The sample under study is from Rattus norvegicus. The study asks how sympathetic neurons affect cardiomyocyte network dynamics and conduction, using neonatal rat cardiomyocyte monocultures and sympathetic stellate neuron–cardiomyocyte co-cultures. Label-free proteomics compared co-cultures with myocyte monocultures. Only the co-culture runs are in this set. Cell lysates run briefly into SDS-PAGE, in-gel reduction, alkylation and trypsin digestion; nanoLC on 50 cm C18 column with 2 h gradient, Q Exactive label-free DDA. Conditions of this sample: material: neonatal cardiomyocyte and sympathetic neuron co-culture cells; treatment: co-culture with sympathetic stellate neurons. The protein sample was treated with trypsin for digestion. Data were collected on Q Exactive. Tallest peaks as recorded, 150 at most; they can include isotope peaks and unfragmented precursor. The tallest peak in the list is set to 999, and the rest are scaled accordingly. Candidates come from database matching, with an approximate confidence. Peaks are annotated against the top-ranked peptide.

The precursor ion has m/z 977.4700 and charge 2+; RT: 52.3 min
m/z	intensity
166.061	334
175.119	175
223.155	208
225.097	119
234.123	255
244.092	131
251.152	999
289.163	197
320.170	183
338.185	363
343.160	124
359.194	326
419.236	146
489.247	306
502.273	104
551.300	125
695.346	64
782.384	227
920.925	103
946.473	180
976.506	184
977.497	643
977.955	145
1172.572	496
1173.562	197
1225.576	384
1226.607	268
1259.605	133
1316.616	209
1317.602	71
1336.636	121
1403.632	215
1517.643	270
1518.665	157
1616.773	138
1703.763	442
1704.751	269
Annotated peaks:
mz,ion
175.119,y1+
289.163,y2+
489.247,y4+
946.473,y9+
1172.572,y11+
1259.605,y12+
1316.616,y13+
1403.632,y14+
1616.773,y16+
1703.763,y17+
920.925,y18++
251.152,b2+
338.185,b3+
551.300,b5+
695.346,b7+
782.384,b8+
320.170,b3-H2O+
419.236,b4-H2O+
223.155,a2+
244.092,EN internal
Assignment: IHSVNSGSPEGALTDAENR
Est. probability: 0.99
Modified residues: none; Monoisotopic mass: 1952.9188 Da; Error: +3.4 ppm; Intensity explained: 56%; Cleavages seen: 11 of 18; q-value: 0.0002; Measured neutral mass: 1952.925 Da; Order not fixed by the main ion series: V4-N5, P9-E10, G11-D15, A16-E17